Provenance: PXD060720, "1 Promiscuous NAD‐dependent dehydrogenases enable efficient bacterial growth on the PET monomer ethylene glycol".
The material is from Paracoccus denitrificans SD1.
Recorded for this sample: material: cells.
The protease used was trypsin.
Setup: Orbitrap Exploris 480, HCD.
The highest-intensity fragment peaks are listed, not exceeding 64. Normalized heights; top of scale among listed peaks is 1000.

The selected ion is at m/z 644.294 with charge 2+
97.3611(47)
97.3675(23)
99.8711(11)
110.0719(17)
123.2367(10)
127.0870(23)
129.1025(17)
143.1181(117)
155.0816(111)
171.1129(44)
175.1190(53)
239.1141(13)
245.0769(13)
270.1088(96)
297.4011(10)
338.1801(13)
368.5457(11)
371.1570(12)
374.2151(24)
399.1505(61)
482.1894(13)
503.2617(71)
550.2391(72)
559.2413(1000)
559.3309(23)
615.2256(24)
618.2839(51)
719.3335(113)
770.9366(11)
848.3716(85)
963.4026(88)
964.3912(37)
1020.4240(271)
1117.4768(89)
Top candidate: GLPGDETDEQAR
Reliability: near certain
Mods: none; Chemical formula: C51H82N16O23; Theoretical neutral mass: 1286.5739 Da; Share of listed intensity explained: 90%; Bonds covered: 9 of 11; Source protein: Exodeoxyribonuclease III (Pden_0929, A1B0J6); Location: 79-90; Taxon: Paracoccus denitrificans; Order not fixed by the main ion series: G1-L2, Q10-A11
Identified fragments: 127.0870 -> int(PG-CO), 143.1181 -> a2, 155.0816 -> int(PG), 171.1129 -> b2, 175.1190 -> y1, 245.0769 -> int(DE), 270.1088 -> int(PGD), 374.2151 -> y3, 399.1505 -> int(PGDE), 503.2617 -> y4, 550.2391 -> y10-H2O^2, 559.2413 -> y10^2, 615.2256 -> int(PGDETD), 618.2839 -> y5, 719.3335 -> y6, 848.3716 -> y7, 963.4026 -> y8, 1020.4240 -> y9, 1117.4768 -> y10